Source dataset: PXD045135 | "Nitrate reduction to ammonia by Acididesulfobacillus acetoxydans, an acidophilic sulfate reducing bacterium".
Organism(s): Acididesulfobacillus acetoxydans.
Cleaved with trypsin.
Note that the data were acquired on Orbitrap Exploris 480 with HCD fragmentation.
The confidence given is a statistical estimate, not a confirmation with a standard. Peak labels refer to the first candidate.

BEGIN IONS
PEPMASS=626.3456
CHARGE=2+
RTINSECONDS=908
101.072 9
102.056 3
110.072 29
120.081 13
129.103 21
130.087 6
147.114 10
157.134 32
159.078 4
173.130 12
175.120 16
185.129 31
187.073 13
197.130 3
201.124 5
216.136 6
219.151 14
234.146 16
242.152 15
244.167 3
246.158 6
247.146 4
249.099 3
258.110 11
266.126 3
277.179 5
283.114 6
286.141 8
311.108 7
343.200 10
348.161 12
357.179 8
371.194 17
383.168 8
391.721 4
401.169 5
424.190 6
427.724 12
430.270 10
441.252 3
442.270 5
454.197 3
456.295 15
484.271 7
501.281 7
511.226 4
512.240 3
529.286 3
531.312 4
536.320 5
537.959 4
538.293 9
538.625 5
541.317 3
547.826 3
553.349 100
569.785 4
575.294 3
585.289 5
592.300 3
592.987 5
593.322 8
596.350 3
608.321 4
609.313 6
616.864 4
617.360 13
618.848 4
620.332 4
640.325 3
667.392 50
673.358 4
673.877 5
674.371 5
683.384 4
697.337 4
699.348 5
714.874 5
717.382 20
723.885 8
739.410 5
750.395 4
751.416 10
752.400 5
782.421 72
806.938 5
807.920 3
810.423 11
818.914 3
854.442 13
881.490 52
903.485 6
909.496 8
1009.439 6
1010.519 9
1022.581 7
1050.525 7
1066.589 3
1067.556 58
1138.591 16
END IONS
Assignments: 175.120 y1 +R | 246.158 y2 +A | 456.295 y4 +PL | 553.349 y5 +P | 667.392 y6 +N | 782.421 y7 +D | 881.490 y8 +V | 441.252 y8^2 | 1010.519 y9 +E | 1067.556 y10 +G | 1138.591 y11 +A | 185.129 b2 +LA | 242.152 b3 +G | 371.194 b4 +E | 585.289 b6 +VD | 536.320 y5-NH3 | 1050.525 y10-NH3 | 157.134 a2 | 343.200 a4 | 159.078 internal GE-CO | 187.073 internal GE | 258.110 internal AGE | 286.141 internal GEV | 357.179 internal AGEV | 401.169 internal GEVD | 102.056 imm. E
Leading candidate: LAGEVDNPPLAR
Reliability: 99%
Mods: none
Theoretical neutral mass: 1250.6619 Da
Precursor mass error: +11.8 ppm
Explained intensity: 53%
Cleavages seen: 10 of 11
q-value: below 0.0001
Source protein: C-terminal-processing peptidase S41A (DEACI_0225, A0A8S0W684)
Protein's organism: Acididesulfobacillus acetoxydans
Neutral mass: 1250.677 Da
Order not fixed by the main ion series: P9-L10